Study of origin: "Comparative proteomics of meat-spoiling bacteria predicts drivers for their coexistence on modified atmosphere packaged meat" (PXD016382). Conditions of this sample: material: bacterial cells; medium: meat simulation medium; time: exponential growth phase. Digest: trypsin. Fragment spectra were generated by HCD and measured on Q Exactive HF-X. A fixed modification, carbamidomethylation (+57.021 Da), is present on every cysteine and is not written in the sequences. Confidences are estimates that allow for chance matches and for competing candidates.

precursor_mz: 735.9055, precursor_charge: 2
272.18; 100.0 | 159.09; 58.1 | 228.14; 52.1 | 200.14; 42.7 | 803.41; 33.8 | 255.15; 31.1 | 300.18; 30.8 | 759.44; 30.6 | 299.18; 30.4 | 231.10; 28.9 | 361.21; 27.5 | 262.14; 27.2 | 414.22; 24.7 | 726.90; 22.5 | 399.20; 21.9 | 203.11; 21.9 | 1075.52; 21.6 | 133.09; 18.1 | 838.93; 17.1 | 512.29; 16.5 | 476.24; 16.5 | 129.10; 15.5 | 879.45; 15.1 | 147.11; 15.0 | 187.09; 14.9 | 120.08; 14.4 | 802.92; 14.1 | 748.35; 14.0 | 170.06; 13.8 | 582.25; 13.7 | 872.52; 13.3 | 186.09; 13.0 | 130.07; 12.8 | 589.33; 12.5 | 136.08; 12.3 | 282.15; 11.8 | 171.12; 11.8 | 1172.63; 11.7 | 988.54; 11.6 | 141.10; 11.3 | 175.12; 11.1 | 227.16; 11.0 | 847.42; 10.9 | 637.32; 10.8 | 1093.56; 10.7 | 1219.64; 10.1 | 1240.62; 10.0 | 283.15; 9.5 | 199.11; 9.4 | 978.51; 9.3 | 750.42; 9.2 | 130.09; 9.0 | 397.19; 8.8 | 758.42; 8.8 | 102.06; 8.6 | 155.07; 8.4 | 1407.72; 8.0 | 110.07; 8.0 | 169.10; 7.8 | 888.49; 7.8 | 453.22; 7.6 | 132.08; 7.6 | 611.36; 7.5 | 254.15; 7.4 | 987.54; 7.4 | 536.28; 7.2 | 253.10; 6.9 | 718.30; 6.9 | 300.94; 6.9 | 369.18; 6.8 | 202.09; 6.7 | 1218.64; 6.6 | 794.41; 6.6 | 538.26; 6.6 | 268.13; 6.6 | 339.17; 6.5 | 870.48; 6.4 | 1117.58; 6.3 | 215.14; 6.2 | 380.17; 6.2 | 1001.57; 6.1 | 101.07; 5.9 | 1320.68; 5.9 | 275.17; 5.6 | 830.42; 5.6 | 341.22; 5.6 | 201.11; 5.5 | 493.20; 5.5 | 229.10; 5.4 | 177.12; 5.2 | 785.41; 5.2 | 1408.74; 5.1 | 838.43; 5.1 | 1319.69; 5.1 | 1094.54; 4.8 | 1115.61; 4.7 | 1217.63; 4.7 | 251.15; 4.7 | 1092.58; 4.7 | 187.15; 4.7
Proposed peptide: QGIGNELGIIDVDK
Posterior probability: 0.99
Chemical formula: C63H107N17O23 | Theoretical neutral mass: 1469.7726 Da | Error: +16.2 ppm | Intensity explained: 25% | Bond coverage: 10 of 13 | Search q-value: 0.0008 | Organism: Brochothrix thermosphacta | Termini: one end was not made by the enzyme
Fragment ions: {"y1": 147.11, "y2": 262.14, "y4": 476.24, "y5": 589.33, "y7": 759.44, "y8": 872.52, "y9": 1001.57, "y10": 1115.61, "y11": 1172.63, "b2": 186.09, "b3": 299.18, "y1-H2O": 129.10, "y1-NH3": 130.09, "b3-NH3": 282.15, "b4-NH3": 339.17, "b5-NH3": 453.22, "b11-H2O": 1092.58, "b11-NH3": 1093.56, "a1": 101.07, "precursor-H2O++": 726.90, "int(GIG)": 228.14, "imm. E": 102.06}